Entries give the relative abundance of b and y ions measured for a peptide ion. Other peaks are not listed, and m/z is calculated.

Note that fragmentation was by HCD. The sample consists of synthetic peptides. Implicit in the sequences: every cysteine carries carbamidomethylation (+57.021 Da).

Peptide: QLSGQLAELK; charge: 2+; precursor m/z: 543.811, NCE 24
147.113 / 22.0% y1
242.150 / 31.0% b2
260.197 / 38.0% y2
329.182 / 4.0% b3
351.213 / 5.0% y6^2+
379.724 / 4.0% y7^2+
386.203 / 15.0% b4
389.239 / 23.0% y3
423.240 / 31.0% y8^2+
460.277 / 48.0% y4
479.782 / 3.0% y9^2+
573.361 / 58.0% y5
627.346 / 1.0% b6
701.419 / 11.0% y6
758.441 / 31.0% y7
845.473 / 100.0% y8
940.510 / 2.0% b9
958.557 / 7.0% y9

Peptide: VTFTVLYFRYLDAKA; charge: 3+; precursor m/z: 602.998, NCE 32
201.123 / 100.0% b2
218.150 / 32.0% y2
289.187 / 50.0% y3
348.192 / 13.0% b3
404.214 / 18.0% y4
449.239 / 9.0% b4
573.801 / 19.0% y9^2+
630.343 / 25.0% y10^2+
679.877 / 25.0% y11^2+
730.401 / 37.0% y12^2+
803.935 / 43.0% y13^2+
836.462 / 10.0% y7
854.459 / 20.0% y14^2+
983.531 / 26.0% y8
1146.594 / 26.0% y9
1259.678 / 33.0% y10

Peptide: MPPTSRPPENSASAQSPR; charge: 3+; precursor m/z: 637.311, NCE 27
229.101 / 5.0% b2
620.799 / 1.0% y12^2+
645.331 / 1.0% y6
742.366 / 3.0% y14^2+
792.890 / 5.0% y15^2+
841.416 / 100.0% y16^2+
889.943 / 18.0% y17^2+

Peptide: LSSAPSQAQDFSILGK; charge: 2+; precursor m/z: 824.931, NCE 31
147.113 / 6.0% y1
201.123 / 13.0% b2
204.134 / 28.0% y2
288.155 / 10.0% b3
317.218 / 24.0% y3
359.193 / 6.0% b4
430.302 / 6.0% y4
517.334 / 10.0% y5
597.312 / 1.0% y11^2+
645.838 / 100.0% y12^2+
664.403 / 15.0% y6
681.357 / 15.0% y13^2+
742.373 / 2.0% b8
779.430 / 15.0% y7
907.488 / 17.0% y8
978.525 / 33.0% y9
1106.584 / 12.0% y10
1193.616 / 18.0% y11
1290.669 / 83.0% y12
1361.706 / 2.0% y13
1448.738 / 2.0% y14

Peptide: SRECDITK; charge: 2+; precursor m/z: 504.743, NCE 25
147.113 / 45.0% y1
248.160 / 39.0% y2
324.624 / 3.0% b5^2+
361.245 / 48.0% y3
431.690 / 23.0% b7^2+
636.302 / 5.0% y5
648.241 / 100.0% b5
761.325 / 72.0% b6
765.345 / 12.0% y6
862.372 / 66.0% b7

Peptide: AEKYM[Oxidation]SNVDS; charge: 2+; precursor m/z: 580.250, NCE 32
106.050 / 57.0% y1
201.087 / 62.0% b2
221.077 / 100.0% y2
320.145 / 14.0% y3
420.681 / 14.0% b7^2+
470.216 / 21.0% b8^2+
492.245 / 31.0% b4
639.281 / 48.0% b5
726.313 / 21.0% b6
840.356 / 65.0% b7
939.424 / 26.0% b8
1054.451 / 20.0% b9

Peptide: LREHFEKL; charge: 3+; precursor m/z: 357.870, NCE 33
132.102 / 17.0% y1
260.197 / 17.0% y2
268.651 / 23.0% b4^2+
270.192 / 13.0% b2
337.187 / 1.0% y5^2+
342.185 / 14.0% b5^2+
389.239 / 5.0% y3
399.235 / 16.0% b3
406.706 / 18.0% b6^2+
470.754 / 3.0% b7^2+
479.759 / 14.0% y7^2+
536.294 / 100.0% b4
683.362 / 12.0% b5
812.405 / 16.0% b6

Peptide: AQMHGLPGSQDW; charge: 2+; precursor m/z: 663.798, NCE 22
200.103 / 2.0% b2
205.097 / 16.0% y1
320.124 / 30.0% y2
440.211 / 2.0% b9^2+
448.183 / 4.0% y3
468.202 / 3.0% b4
504.240 / 4.0% b10^2+
525.224 / 4.0% b5
535.215 / 2.0% y4
561.753 / 25.0% b11^2+
592.236 / 2.0% y5
638.308 / 100.0% b6
689.289 / 77.0% y6
735.361 / 3.0% b7
792.382 / 6.0% b8
879.414 / 8.0% b9
1007.473 / 24.0% b10
1122.500 / 23.0% b11
1127.494 / 2.0% y10

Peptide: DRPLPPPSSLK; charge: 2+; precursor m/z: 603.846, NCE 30
147.113 / 27.0% y1
260.197 / 13.0% y2
272.135 / 24.0% b2
290.166 / 20.0% b5^2+
338.692 / 14.0% b6^2+
347.229 / 8.0% y3
363.213 / 2.0% y7^2+
387.219 / 6.0% b7^2+
430.735 / 3.0% b8^2+
482.272 / 29.0% b4
531.314 / 7.0% y5
546.332 / 100.0% y10^2+
579.325 / 10.0% b5
628.366 / 12.0% y6
676.378 / 5.0% b6
725.419 / 40.0% y7
860.462 / 8.0% b8
935.556 / 25.0% y9
947.495 / 24.0% b9
1060.579 / 25.0% b10

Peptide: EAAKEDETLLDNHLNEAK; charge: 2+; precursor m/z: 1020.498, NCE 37
147.113 / 39.0% y1
201.087 / 83.0% b2
218.150 / 76.0% y2
347.193 / 26.0% y3
461.235 / 100.0% y4
494.235 / 29.0% b9^2+
529.262 / 36.0% b5
574.320 / 69.0% y5
711.378 / 54.0% y6
825.421 / 72.0% y7
940.448 / 77.0% y8
1053.532 / 58.0% y9
1166.616 / 39.0% y10
1267.664 / 39.0% y11
1396.707 / 26.0% y12
1511.734 / 44.0% y13

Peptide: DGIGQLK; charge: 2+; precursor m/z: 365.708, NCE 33
147.113 / 23.0% y1
173.056 / 8.0% b2
260.197 / 37.0% y2
279.684 / 1.0% y5^2+
286.140 / 1.0% b3
388.255 / 3.0% y3
445.277 / 100.0% y4
558.361 / 10.0% y5
615.382 / 6.0% y6

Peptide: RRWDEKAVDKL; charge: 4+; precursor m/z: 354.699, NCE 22
132.102 / 12.9% y1
237.650 / 3.2% y4^2+
260.197 / 9.7% y2
273.168 / 3.2% y5^2+
307.662 / 100.0% b4^2+
314.835 / 22.6% b7^3+
372.183 / 12.9% b5^2+
375.224 / 25.8% y3
386.200 / 12.9% b9^3+
401.737 / 22.6% y7^2+
428.898 / 32.3% b10^3+
436.230 / 54.8% b6^2+
471.749 / 6.5% b7^2+
474.292 / 29.0% y4
521.283 / 16.1% b8^2+
545.329 / 16.1% y5
578.797 / 22.6% b9^2+